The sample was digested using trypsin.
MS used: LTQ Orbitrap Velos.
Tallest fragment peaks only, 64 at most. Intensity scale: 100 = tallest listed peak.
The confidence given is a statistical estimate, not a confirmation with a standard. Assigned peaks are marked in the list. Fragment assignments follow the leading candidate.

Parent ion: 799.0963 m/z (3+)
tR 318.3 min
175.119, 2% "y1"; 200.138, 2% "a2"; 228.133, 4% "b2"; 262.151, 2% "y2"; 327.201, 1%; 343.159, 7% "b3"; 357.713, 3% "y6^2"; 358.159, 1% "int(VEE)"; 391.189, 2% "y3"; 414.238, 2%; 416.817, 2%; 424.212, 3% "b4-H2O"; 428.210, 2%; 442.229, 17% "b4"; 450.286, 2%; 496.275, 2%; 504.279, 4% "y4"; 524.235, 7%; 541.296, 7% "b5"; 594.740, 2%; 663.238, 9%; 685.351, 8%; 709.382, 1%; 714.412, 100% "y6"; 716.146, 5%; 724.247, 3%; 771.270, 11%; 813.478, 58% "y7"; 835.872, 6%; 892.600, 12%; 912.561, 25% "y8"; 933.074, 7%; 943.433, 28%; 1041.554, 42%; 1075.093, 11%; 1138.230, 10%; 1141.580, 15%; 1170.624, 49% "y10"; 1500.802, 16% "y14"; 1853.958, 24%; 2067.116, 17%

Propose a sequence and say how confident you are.
NLDVVPSGLSSGVEEVVPLIESR
Est. probability: 0.99

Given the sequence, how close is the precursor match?
The theoretical value, m/z 799.0953, yields a relative error of +1.2 ppm.